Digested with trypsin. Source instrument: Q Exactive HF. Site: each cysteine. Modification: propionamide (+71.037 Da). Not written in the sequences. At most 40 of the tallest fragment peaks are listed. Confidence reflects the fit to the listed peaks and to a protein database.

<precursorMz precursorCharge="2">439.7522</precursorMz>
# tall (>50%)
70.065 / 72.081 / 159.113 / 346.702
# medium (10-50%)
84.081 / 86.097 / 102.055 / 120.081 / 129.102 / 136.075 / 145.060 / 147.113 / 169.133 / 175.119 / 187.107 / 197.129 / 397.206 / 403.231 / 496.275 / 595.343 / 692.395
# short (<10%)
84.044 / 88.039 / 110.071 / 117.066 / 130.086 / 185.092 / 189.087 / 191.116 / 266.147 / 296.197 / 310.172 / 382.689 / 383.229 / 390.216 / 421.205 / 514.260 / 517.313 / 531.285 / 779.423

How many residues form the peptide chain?
Its length is 8 residues.

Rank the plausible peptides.
VSPVVSYK 99%

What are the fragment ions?
y6^2 at 346.702, Imm-V at 72.081, a2 at 159.113, Imm-P at 70.065, b2 at 187.107, y6 at 692.395, y4 at 496.275, int PV-CO at 169.133, int PV at 197.129, y1 at 147.113, y1-H2O at 129.102, y5 at 595.343, y3 at 397.206, Imm-K-NH3 at 84.081, Imm-Y at 136.075, y1-NH3 at 130.086, y7^2 at 390.216, int PVV at 296.197, b4 at 383.229, y7 at 779.423, y2 at 310.172, b3-H2O at 266.147, int SP at 185.092

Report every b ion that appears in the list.
b2 and b4.

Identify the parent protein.
Integrin alpha-V (ITGAV, P80746), residues 756 to 763 (not unique: other genes encoding it, 1).